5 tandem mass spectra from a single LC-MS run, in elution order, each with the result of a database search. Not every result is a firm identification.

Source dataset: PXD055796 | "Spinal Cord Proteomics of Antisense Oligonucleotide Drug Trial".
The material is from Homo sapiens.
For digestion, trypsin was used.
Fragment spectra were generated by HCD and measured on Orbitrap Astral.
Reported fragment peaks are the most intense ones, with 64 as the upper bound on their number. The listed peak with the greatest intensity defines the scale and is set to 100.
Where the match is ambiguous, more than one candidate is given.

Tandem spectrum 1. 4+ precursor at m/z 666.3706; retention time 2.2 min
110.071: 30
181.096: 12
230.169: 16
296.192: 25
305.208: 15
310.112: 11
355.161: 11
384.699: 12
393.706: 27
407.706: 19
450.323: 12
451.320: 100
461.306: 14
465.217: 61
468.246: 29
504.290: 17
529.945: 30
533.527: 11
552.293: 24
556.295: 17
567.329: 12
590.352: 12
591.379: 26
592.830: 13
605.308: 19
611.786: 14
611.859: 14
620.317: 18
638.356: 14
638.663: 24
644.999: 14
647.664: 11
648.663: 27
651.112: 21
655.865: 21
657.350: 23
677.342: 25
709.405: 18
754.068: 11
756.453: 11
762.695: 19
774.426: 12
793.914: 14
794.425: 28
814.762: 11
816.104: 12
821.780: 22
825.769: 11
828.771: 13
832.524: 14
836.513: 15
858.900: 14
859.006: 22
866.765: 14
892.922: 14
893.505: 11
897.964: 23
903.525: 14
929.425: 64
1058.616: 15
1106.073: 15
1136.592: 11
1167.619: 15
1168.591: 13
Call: [TMTpro]-GEEGHDPK[TMTpro]EPEQ[Deamidated]LRK[TMTpro]
Probability correct: 85%
Not ruled out: something unlisted, 15%
Error: -0.4 ppm
Protein match: Heterogeneous nuclear ribonucleoprotein A3 (HNRNPA3, P51991)
Identified fragments:
110.071: 30 = imm. H
181.096: 12 = unassigned
230.169: 16 = unassigned
296.192: 25 = unassigned
305.208: 15 = unassigned
310.112: 11 = int. GHD
355.161: 11 = unassigned
384.699: 12 = unassigned
393.706: 27 = unassigned
407.706: 19 = b5^2
450.323: 12 = unassigned
451.320: 100 = y1
461.306: 14 = unassigned
465.217: 61 = b6^2
468.246: 29 = unassigned
504.290: 17 = unassigned
529.945: 30 = b9^3
533.527: 11 = unassigned
552.293: 24 = unassigned
556.295: 17 = unassigned
567.329: 12 = unassigned
590.352: 12 = unassigned
591.379: 26 = unassigned
592.830: 13 = unassigned
605.308: 19 = b11^3
611.786: 14 = unassigned
611.859: 14 = unassigned
620.317: 18 = b3
638.356: 14 = unassigned
638.663: 24 = unassigned
644.999: 14 = unassigned
647.664: 11 = unassigned
648.663: 27 = unassigned
651.112: 21 = unassigned
655.865: 21 = unassigned
657.350: 23 = unassigned
677.342: 25 = b4
709.405: 18 = unassigned
754.068: 11 = unassigned
756.453: 11 = int. PK[TMTpro]EP
762.695: 19 = unassigned
774.426: 12 = int. DPK[TMTpro]E
793.914: 14 = unassigned
794.425: 28 = b9^2
814.762: 11 = unassigned
816.104: 12 = unassigned
821.780: 22 = unassigned
825.769: 11 = unassigned
828.771: 13 = unassigned
832.524: 14 = y4-NH3
836.513: 15 = unassigned
858.900: 14 = unassigned
859.006: 22 = y9-NH3^2
866.765: 14 = unassigned
892.922: 14 = unassigned
893.505: 11 = unassigned
897.964: 23 = unassigned
903.525: 14 = unassigned
929.425: 64 = b6
1058.616: 15 = y6-NH3
1106.073: 15 = unassigned
1136.592: 11 = unassigned
1167.619: 15 = unassigned
1168.591: 13 = unassigned

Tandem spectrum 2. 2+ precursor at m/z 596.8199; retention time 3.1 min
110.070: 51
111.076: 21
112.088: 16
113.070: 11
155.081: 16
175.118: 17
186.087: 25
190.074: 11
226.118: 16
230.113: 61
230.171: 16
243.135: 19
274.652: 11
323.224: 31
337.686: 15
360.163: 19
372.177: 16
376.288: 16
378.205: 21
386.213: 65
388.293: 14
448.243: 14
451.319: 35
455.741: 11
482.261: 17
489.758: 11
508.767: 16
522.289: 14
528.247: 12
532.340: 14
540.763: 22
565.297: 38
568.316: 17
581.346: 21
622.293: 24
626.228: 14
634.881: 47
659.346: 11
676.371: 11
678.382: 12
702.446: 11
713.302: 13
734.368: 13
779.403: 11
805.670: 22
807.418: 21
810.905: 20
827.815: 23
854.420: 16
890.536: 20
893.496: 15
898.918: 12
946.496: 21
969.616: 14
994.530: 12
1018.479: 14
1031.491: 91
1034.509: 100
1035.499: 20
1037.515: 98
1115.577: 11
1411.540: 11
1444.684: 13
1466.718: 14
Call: [TMTpro]-MELERPGG
Probability correct: 95%
Error: +0.8 ppm
Protein match: Fibrinogen alpha chain (FGA, P02671)
Identified fragments:
110.070: 51 = unassigned
111.076: 21 = unassigned
112.088: 16 = imm. R-NH3
113.070: 11 = unassigned
155.081: 16 = unassigned
175.118: 17 = unassigned
186.087: 25 = unassigned
190.074: 11 = unassigned
226.118: 16 = unassigned
230.113: 61 = y3
230.171: 16 = unassigned
243.135: 19 = unassigned
274.652: 11 = unassigned
323.224: 31 = unassigned
337.686: 15 = unassigned
360.163: 19 = unassigned
372.177: 16 = unassigned
376.288: 16 = unassigned
378.205: 21 = unassigned
386.213: 65 = y4
388.293: 14 = unassigned
448.243: 14 = unassigned
451.319: 35 = unassigned
455.741: 11 = unassigned
482.261: 17 = b5^2
489.758: 11 = unassigned
508.767: 16 = unassigned
522.289: 14 = unassigned
528.247: 12 = unassigned
532.340: 14 = unassigned
540.763: 22 = unassigned
565.297: 38 = b2
568.316: 17 = unassigned
581.346: 21 = unassigned
622.293: 24 = unassigned
626.228: 14 = unassigned
634.881: 47 = unassigned
659.346: 11 = unassigned
676.371: 11 = unassigned
678.382: 12 = b3
702.446: 11 = unassigned
713.302: 13 = unassigned
734.368: 13 = unassigned
779.403: 11 = unassigned
805.670: 22 = unassigned
807.418: 21 = b4
810.905: 20 = unassigned
827.815: 23 = unassigned
854.420: 16 = unassigned
890.536: 20 = unassigned
893.496: 15 = unassigned
898.918: 12 = unassigned
946.496: 21 = b5-NH3
969.616: 14 = unassigned
994.530: 12 = unassigned
1018.479: 14 = unassigned
1031.491: 91 = unassigned
1034.509: 100 = unassigned
1035.499: 20 = unassigned
1037.515: 98 = unassigned
1115.577: 11 = unassigned
1411.540: 11 = unassigned
1444.684: 13 = unassigned
1466.718: 14 = unassigned

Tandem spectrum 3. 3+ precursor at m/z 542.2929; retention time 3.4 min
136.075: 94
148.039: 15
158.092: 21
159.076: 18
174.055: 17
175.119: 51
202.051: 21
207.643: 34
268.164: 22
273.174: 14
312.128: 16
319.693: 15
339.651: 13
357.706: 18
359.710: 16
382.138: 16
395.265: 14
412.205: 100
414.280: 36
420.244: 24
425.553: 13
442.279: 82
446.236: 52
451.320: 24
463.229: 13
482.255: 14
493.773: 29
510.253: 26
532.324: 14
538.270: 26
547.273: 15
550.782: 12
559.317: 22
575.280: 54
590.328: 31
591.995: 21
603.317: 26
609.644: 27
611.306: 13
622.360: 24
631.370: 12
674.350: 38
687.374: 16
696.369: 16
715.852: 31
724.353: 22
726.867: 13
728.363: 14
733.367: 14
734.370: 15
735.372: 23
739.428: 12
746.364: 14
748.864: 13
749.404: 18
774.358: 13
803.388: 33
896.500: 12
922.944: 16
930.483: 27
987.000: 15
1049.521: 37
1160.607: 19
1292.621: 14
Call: [TMTpro]-N[Deamidated]RETASELLMR
Probability correct: 40%
Not ruled out: something unlisted, 60%
Identified fragments:
136.075: 94 = unassigned
148.039: 15 = unassigned
158.092: 21 = y1-NH3
159.076: 18 = unassigned
174.055: 17 = unassigned
175.119: 51 = y1
202.051: 21 = unassigned
207.643: 34 = unassigned
268.164: 22 = unassigned
273.174: 14 = unassigned
312.128: 16 = unassigned
319.693: 15 = unassigned
339.651: 13 = unassigned
357.706: 18 = unassigned
359.710: 16 = unassigned
382.138: 16 = unassigned
395.265: 14 = unassigned
412.205: 100 = unassigned
414.280: 36 = unassigned
420.244: 24 = b1
425.553: 13 = unassigned
442.279: 82 = unassigned
446.236: 52 = unassigned
451.320: 24 = unassigned
463.229: 13 = unassigned
482.255: 14 = unassigned
493.773: 29 = unassigned
510.253: 26 = unassigned
532.324: 14 = y4
538.270: 26 = b7-H2O^2
547.273: 15 = b7^2
550.782: 12 = unassigned
559.317: 22 = b2-NH3
575.280: 54 = unassigned
590.328: 31 = unassigned
591.995: 21 = unassigned
603.317: 26 = y10^2
609.644: 27 = unassigned
611.306: 13 = unassigned
622.360: 24 = unassigned
631.370: 12 = unassigned
674.350: 38 = unassigned
687.374: 16 = b3-H2O
696.369: 16 = unassigned
715.852: 31 = unassigned
724.353: 22 = unassigned
726.867: 13 = unassigned
728.363: 14 = unassigned
733.367: 14 = unassigned
734.370: 15 = unassigned
735.372: 23 = unassigned
739.428: 12 = unassigned
746.364: 14 = unassigned
748.864: 13 = unassigned
749.404: 18 = unassigned
774.358: 13 = unassigned
803.388: 33 = unassigned
896.500: 12 = unassigned
922.944: 16 = unassigned
930.483: 27 = unassigned
987.000: 15 = unassigned
1049.521: 37 = y9
1160.607: 19 = unassigned
1292.621: 14 = unassigned

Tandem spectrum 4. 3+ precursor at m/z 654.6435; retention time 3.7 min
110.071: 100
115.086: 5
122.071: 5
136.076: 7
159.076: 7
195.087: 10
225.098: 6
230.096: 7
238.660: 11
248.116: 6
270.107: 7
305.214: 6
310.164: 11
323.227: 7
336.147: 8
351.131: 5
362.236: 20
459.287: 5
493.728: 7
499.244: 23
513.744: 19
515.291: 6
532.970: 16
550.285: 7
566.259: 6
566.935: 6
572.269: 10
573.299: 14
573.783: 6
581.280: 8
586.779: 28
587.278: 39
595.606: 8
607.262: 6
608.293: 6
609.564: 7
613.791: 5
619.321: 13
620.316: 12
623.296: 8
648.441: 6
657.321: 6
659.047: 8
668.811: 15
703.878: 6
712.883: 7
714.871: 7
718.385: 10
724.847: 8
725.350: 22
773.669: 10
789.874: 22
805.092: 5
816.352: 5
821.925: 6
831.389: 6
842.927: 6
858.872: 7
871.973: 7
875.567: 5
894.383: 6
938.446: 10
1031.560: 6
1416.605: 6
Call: [TMTpro]-GPC[Carbamidomethyl]PDGHFYLEHSAA
Probability correct: 45%
Not ruled out: something unlisted, 55%
Identified fragments:
110.071: 100 = imm. H
115.086: 5 = unassigned
122.071: 5 = unassigned
136.076: 7 = imm. Y
159.076: 7 = unassigned
195.087: 10 = unassigned
225.098: 6 = unassigned
230.096: 7 = unassigned
238.660: 11 = unassigned
248.116: 6 = unassigned
270.107: 7 = int. PDG
305.214: 6 = cleaved tag
310.164: 11 = unassigned
323.227: 7 = unassigned
336.147: 8 = unassigned
351.131: 5 = unassigned
362.236: 20 = b1
459.287: 5 = b2
493.728: 7 = unassigned
499.244: 23 = unassigned
513.744: 19 = unassigned
515.291: 6 = unassigned
532.970: 16 = unassigned
550.285: 7 = unassigned
566.259: 6 = y10^2
566.935: 6 = unassigned
572.269: 10 = unassigned
573.299: 14 = unassigned
573.783: 6 = unassigned
581.280: 8 = unassigned
586.779: 28 = b8^2
587.278: 39 = b8^2 13C
595.606: 8 = unassigned
607.262: 6 = unassigned
608.293: 6 = unassigned
609.564: 7 = unassigned
613.791: 5 = unassigned
619.321: 13 = b3
620.316: 12 = unassigned
623.296: 8 = unassigned
648.441: 6 = unassigned
657.321: 6 = unassigned
659.047: 8 = unassigned
668.811: 15 = unassigned
703.878: 6 = unassigned
712.883: 7 = unassigned
714.871: 7 = unassigned
718.385: 10 = unassigned
724.847: 8 = b10^2
725.350: 22 = unassigned
773.669: 10 = unassigned
789.874: 22 = unassigned
805.092: 5 = unassigned
816.352: 5 = unassigned
821.925: 6 = unassigned
831.389: 6 = b5
842.927: 6 = unassigned
858.872: 7 = unassigned
871.973: 7 = unassigned
875.567: 5 = unassigned
894.383: 6 = unassigned
938.446: 10 = unassigned
1031.560: 6 = unassigned
1416.605: 6 = unassigned

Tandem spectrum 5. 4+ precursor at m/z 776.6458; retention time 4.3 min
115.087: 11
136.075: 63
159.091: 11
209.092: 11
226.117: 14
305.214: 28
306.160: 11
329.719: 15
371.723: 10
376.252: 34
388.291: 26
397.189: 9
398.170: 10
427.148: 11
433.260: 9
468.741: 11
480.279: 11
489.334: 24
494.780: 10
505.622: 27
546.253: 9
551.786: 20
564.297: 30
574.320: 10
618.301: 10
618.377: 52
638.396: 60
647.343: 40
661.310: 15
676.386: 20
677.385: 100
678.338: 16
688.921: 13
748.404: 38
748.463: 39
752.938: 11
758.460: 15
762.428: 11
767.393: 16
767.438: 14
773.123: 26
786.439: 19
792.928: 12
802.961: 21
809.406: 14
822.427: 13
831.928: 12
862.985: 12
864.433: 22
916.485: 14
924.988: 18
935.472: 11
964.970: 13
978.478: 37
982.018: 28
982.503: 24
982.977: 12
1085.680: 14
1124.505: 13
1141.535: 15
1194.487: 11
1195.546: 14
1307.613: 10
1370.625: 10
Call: [TMTpro]-AIEPQK[TMTpro]EEADENYNSVNTR[Deamidated]MR
Probability correct: 90%
Error: +0.1 ppm
Protein match: Syntaxin-4 (STX4, Q12846)
Identified fragments:
115.087: 11 = unassigned
136.075: 63 = imm. Y
159.091: 11 = unassigned
209.092: 11 = unassigned
226.117: 14 = unassigned
305.214: 28 = cleaved tag
306.160: 11 = y2
329.719: 15 = unassigned
371.723: 10 = unassigned
376.252: 34 = b1
388.291: 26 = unassigned
397.189: 9 = unassigned
398.170: 10 = unassigned
427.148: 11 = unassigned
433.260: 9 = unassigned
468.741: 11 = unassigned
480.279: 11 = unassigned
489.334: 24 = b2
494.780: 10 = unassigned
505.622: 27 = unassigned
546.253: 9 = unassigned
551.786: 20 = unassigned
564.297: 30 = y4
574.320: 10 = unassigned
618.301: 10 = unassigned
618.377: 52 = b3
638.396: 60 = b6^2
647.343: 40 = unassigned
661.310: 15 = y5-NH3
676.386: 20 = unassigned
677.385: 100 = unassigned
678.338: 16 = y5
688.921: 13 = unassigned
748.404: 38 = unassigned
748.463: 39 = unassigned
752.938: 11 = unassigned
758.460: 15 = unassigned
762.428: 11 = int. K[TMTpro]EEA
767.393: 16 = unassigned
767.438: 14 = b8^2
773.123: 26 = unassigned
786.439: 19 = unassigned
792.928: 12 = unassigned
802.961: 21 = b9^2
809.406: 14 = unassigned
822.427: 13 = unassigned
831.928: 12 = unassigned
862.985: 12 = unassigned
864.433: 22 = y7
916.485: 14 = b11-NH3^2
924.988: 18 = b11^2
935.472: 11 = unassigned
964.970: 13 = unassigned
978.478: 37 = y8
982.018: 28 = b12^2
982.503: 24 = unassigned
982.977: 12 = unassigned
1085.680: 14 = unassigned
1124.505: 13 = y9-NH3
1141.535: 15 = y9
1194.487: 11 = unassigned
1195.546: 14 = unassigned
1307.613: 10 = unassigned
1370.625: 10 = unassigned